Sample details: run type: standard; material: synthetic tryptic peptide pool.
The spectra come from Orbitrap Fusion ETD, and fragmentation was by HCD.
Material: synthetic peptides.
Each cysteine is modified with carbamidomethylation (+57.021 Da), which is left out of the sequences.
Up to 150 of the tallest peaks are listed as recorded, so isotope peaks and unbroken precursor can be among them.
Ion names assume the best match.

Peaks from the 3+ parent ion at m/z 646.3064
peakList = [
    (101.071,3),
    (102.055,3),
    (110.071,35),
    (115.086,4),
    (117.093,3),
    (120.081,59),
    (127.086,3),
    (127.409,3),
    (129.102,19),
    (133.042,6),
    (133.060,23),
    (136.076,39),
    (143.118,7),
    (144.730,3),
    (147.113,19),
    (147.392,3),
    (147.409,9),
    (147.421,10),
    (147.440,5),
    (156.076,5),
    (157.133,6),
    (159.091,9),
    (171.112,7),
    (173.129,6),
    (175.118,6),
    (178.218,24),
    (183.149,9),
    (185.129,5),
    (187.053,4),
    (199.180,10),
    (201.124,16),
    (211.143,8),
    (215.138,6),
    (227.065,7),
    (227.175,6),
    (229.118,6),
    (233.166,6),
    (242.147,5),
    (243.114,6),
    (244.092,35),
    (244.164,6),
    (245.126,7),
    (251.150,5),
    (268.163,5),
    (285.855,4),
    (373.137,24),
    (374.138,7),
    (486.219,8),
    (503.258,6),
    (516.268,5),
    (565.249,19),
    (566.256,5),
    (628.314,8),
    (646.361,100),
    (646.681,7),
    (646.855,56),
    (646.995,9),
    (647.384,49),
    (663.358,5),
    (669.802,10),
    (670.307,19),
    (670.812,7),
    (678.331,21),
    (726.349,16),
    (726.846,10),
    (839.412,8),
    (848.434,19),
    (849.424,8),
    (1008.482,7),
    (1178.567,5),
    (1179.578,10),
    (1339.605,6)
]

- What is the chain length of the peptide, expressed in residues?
  Peptide length = 17 residues.

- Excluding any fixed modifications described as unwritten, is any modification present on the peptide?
  No modification to report.

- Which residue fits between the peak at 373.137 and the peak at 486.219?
  The match is leucine or isoleucine (L/I): gap 113.082, residue mass 113.084.

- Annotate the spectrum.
  H immonium = 110.071 | b2+ = 244.092 | b3+ = 373.137 | y6+ = 678.331 | y8+ = 848.434 | y5+ = 565.249 | y13++ = 726.349 | y12++ = 669.802 | y13++ iso1 = 726.846 | y8+ iso1 = 849.424 | b4+ = 486.219 | b3+ iso1 = 374.138 | b2-NH3+ = 227.065 | y9+ = 1008.482 | C(cam) immonium = 133.042 | y11+ = 1178.567 | y1+ = 156.076 | y5+ iso1 = 566.256 | E immonium = 102.055 | Q immonium = 101.071

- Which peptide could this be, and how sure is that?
  DQELICGLCGLLGSHQH [secure]

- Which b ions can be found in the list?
  b2, b3 and b4.

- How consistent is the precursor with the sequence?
  The calculated m/z is 646.3050, so the error is +2.2 ppm.

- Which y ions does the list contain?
  y1, y5, y6, y8, y9, y11, y12 and y13.